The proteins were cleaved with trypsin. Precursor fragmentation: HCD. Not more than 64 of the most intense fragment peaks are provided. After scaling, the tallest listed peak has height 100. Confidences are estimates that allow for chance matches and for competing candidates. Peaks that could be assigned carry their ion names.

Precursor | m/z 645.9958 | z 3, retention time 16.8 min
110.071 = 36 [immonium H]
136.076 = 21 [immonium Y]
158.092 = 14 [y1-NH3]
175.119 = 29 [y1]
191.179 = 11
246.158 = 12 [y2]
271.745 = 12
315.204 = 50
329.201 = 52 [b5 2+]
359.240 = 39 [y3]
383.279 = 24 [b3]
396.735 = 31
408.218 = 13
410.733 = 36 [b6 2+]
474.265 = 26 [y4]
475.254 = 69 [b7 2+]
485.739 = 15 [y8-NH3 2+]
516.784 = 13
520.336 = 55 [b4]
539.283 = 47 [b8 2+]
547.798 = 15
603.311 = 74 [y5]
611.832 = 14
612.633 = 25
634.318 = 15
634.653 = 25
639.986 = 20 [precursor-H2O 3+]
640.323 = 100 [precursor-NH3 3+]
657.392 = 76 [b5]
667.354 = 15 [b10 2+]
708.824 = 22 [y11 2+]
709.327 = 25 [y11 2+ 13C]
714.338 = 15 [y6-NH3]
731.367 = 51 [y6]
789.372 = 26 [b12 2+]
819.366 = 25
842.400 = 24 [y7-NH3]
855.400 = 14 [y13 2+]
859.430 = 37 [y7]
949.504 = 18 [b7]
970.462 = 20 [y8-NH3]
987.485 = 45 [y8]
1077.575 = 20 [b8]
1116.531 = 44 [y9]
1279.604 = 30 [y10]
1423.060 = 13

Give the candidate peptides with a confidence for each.
LLRHHYEQQQEDLAR (0.99)

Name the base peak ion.
It is precursor-NH3 3+ at m/z 640.323: the whole peptide after loss of ammonia.

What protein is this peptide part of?
Chromodomain-helicase-DNA-binding protein 5 (CHD5, Q8TDI0, Homo sapiens), residues 1323 to 1337; number of other genes with the same peptide: 5.

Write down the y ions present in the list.
y1, y2, y3, y4, y5, y6, y7, y8, y9, y10, y11 and y13.